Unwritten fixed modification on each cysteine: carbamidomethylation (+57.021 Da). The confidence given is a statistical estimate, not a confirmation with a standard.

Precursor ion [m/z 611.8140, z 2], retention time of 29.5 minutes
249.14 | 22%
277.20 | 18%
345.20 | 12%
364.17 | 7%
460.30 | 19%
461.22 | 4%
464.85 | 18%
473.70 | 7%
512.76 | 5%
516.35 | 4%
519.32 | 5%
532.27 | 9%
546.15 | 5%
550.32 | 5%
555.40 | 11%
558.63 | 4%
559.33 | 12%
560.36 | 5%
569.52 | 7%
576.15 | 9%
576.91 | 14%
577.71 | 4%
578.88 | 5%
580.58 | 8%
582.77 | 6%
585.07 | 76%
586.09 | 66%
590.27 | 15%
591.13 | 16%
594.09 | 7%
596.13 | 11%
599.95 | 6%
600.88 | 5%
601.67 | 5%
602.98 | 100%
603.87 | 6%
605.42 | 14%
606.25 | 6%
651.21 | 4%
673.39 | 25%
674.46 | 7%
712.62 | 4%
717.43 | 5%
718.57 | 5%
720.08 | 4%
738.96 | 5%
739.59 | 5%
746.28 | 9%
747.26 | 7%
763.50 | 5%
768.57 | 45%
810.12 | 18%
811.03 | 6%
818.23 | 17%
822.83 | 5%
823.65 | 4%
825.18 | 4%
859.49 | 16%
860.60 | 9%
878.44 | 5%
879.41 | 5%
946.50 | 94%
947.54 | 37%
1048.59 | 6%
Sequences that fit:
1. LYSWNVN(+0.98)GIR	99%
PTMs: deamidation on N7; Elemental formula: C56H83N15O16; Share of listed intensity explained: 50%; Cleavages seen: 8 of 9; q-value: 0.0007; Neutral mass: 1221.613 Da; Order taken from the database: G8-I9
What each peak is: 345.20 y3, 460.30 y4, 559.33 y5, 673.39 y6, 859.49 y7, 946.50 y8, 555.40 y9 2+, 277.20 b2, 364.17 b3, 550.32 b4, 763.50 b6, 878.44 b7, 1048.59 b9, 464.85 y8-H2O 2+, 532.27 b4-H2O, 746.28 b6-NH3, 249.14 a2, 602.98 parent-H2O 2+, 461.22 y4 isotope, 560.36 y5 isotope, 674.46 y6 isotope, 860.60 y7 isotope, 947.54 y8 isotope

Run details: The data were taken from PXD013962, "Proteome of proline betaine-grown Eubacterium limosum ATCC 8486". Sample: Eubacterium limosum. Conditions of this sample: strain: ATCC 8486; material: cells; medium: defined medium with 50 mM proline betaine; treatment: growth substrate proline betaine. Proteins were subjected to digestion with trypsin. The mass spectrometer was Orbitrap Fusion. Low-resolution MS/MS; allow 0.5 m/z on fragment masses.